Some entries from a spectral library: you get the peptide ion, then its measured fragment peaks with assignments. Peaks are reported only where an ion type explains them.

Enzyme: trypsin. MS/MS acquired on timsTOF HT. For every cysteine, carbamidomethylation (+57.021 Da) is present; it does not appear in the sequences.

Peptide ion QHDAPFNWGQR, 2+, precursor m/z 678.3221
360.203 <40> (y3),
363.142 <26> (b3-H2O),
364.124 <63> (b3-NH3),
381.156 <46> (b3),
435.165 <118> (b4-NH3),
452.189 <34> (b4),
532.217 <16> (b5-NH3),
546.279 <26> (y4),
660.324 <37> (y5),
669.309 <621> (precursor-H2O++),
669.790 <16> (precursor-NH3++),
793.326 <21> (b7-NH3),
904.440 <183> (y7),
975.476 <90> (y8),
1090.503 <105> (y9),
1227.566 <105> (y10),
1355.627 <999> (precursor)
Estimated confidence: 99%

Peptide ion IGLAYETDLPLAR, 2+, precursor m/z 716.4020
242.151 <81> (internal-GLA),
284.198 <88> (b3),
327.242 <134> (a4),
355.235 <154> (b4),
405.214 <190> (internal-GLAY),
439.265 <63> (y4-NH3),
449.245 <24> (y8-NH3++),
456.292 <464> (y4),
490.302 <160> (a5),
518.295 <97> (b5),
530.280 <32> (y9-H2O++),
539.289 <45> (y9++),
565.798 <34> (y10-H2O++),
569.377 <463> (y5),
619.342 <46> (a6),
647.348 <76> (b6),
650.854 <33> (y12-H2O++),
659.858 <51> (y12++),
684.406 <281> (y6),
720.396 <16> (a7),
730.380 <28> (b7-H2O),
748.388 <52> (b7),
767.441 <56> (y7-H2O),
785.452 <834> (y7),
845.397 <15> (b8-H2O),
863.418 <35> (b8),
896.484 <91> (y8-H2O),
914.496 <999> (y8),
1059.548 <29> (y9-H2O),
1077.559 <821> (y9),
1148.591 <264> (y10),
1261.688 <118> (y11),
1300.699 <63> (y12-H2O),
1318.695 <52> (y12),
1431.790 <607> (precursor)
Estimated confidence: 99%

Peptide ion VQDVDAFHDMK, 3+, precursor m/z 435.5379
253.092 <64> (internal-HD),
278.154 <99> (y2),
326.136 <35> (b3-NH3),
330.129 <109> (internal-DVD),
343.161 <81> (b3),
374.675 <29> (y6++),
393.181 <114> (y3),
400.162 <79> (internal-FHD),
471.199 <128> (internal-DAFH),
472.714 <28> (y8-H2O++),
512.224 <65> (y4-H2O),
530.225 <46> (y9-H2O++),
530.240 <453> (y4),
539.236 <234> (y9++),
677.307 <391> (y5),
748.345 <144> (y6),
845.356 <37> (y7-H2O),
863.374 <999> (y7),
962.440 <69> (y8),
1187.514 <423> (y10-H2O),
1188.502 <406> (y10-NH3),
1205.528 <129> (y10)
Estimated confidence: 99%

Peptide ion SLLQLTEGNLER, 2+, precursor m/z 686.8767
242.151 <56> (internal-LQ),
304.164 <47> (y2),
314.206 <127> (b3),
417.239 <38> (y3),
424.254 <35> (b4-H2O),
442.268 <209> (b4),
521.270 <54> (y9-H2O++),
521.763 <41> (y9-NH3++),
555.341 <112> (b5),
586.810 <35> (y10++),
588.310 <331> (y5),
677.871 <142> (precursor-H2O++),
717.359 <261> (y6),
818.398 <999> (y7),
931.485 <699> (y8),
1041.519 <59> (y9-H2O),
1059.544 <320> (y9),
1154.615 <100> (y10-H2O),
1155.590 <71> (y10-NH3),
1172.624 <61> (y10)
Estimated confidence: 99%

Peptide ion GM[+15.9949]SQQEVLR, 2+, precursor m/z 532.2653
288.203 <62> (y2),
386.712 <38> (y6++),
387.275 <139> (y3),
421.725 <72> (y7-NH3++),
516.315 <272> (y4),
523.263 <78> (precursor-H2O++),
626.364 <85> (y5-H2O),
627.343 <65> (y5-NH3),
644.372 <712> (y5),
754.412 <96> (y6-H2O),
755.402 <75> (y6-NH3),
772.426 <211> (y6),
776.334 <36> (b7),
842.444 <42> (y7-NH3),
859.460 <999> (y7),
1006.492 <89> (y8)
Estimated confidence: 99%